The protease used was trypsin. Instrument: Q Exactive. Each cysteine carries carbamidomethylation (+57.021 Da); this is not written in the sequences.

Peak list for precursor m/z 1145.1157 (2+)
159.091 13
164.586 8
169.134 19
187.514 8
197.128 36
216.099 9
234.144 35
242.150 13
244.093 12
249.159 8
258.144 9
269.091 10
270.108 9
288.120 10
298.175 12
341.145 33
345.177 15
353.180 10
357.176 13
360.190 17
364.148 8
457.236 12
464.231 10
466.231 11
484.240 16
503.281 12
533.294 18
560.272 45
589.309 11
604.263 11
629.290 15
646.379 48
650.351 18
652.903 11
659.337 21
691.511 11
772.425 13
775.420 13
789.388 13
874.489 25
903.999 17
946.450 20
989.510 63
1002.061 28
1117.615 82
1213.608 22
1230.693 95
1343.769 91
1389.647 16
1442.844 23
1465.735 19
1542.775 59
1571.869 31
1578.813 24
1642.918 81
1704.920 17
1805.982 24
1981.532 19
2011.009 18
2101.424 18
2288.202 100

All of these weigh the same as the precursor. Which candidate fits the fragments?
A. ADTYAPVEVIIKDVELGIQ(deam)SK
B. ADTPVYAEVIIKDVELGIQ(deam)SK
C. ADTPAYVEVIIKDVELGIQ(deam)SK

The answer is B, ADTPVYAEVIIKDVELGIQ(deam)SK.

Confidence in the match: 95%
What each peak is: int PV-CO = 169.134 | int PV = 197.128 | y2 = 234.144 | b3-H2O = 270.108 | b3 = 288.120 | int TPV = 298.175 | y3-H2O = 345.177 | int PVY = 360.190 | int YAE = 364.148 | b5-H2O = 466.231 | b5 = 484.240 | y5 = 533.294 | int PVYAE = 560.272 | b6-H2O = 629.290 | y6 = 646.379 | int PVYAEV = 659.337 | y7 = 775.420 | y8 = 874.489 | b9 = 946.450 | y9 = 989.510 | y10 = 1117.615 | y11 = 1230.693 | y12 = 1343.769 | y13 = 1442.844 | y14 = 1571.869 | y15 = 1642.918 | y16 = 1805.982